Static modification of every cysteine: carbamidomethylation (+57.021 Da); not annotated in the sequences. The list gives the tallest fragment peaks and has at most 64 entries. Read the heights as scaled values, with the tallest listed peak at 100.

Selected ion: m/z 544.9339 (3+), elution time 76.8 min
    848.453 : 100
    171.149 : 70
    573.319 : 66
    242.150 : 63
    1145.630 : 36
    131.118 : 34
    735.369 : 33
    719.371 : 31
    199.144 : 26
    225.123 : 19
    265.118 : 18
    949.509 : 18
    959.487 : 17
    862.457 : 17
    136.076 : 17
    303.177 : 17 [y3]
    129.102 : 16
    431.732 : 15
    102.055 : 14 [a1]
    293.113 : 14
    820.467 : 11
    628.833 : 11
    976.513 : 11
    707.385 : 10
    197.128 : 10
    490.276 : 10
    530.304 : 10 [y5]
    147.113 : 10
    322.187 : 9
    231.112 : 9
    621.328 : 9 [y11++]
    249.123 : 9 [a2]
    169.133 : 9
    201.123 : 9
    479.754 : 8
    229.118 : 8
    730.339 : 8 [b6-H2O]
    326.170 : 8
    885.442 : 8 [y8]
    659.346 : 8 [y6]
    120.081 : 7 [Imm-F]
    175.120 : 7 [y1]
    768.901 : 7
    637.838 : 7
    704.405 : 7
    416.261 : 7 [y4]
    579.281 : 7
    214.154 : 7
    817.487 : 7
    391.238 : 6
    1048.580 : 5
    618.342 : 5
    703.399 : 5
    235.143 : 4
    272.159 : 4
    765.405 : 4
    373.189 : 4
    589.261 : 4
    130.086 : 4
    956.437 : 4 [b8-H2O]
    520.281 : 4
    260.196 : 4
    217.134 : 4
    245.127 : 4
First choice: EFDLKDPEENLGAR
Confidence in the match: 90%
Mods: none
Elemental formula: C70H109N19O26
Theoretical neutral mass: 1631.7791 Da
Bond coverage: 7 of 13
Observed mass: 1631.780 Da
Residues the ladder does not order: E1-D3, L4-D6, P7-E8, G12-A13
Probably mixed in: LQINTEMLK (2+), giving 147.113: y1, 242.150: b2, 260.196: y2, 391.238: y3, 520.281: y4, 735.369: y6, 848.453: y7, 976.513: y8

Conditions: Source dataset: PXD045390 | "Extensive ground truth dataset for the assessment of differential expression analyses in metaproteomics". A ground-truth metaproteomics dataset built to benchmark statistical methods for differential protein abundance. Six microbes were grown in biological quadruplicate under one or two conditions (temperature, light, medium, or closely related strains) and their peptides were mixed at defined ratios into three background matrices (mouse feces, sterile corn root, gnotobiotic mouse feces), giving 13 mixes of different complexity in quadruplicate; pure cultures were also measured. The protein sample was treated with trypsin for digestion. Fragmentation was carried out by HCD, with Orbitrap Exploris 480 as the instrument.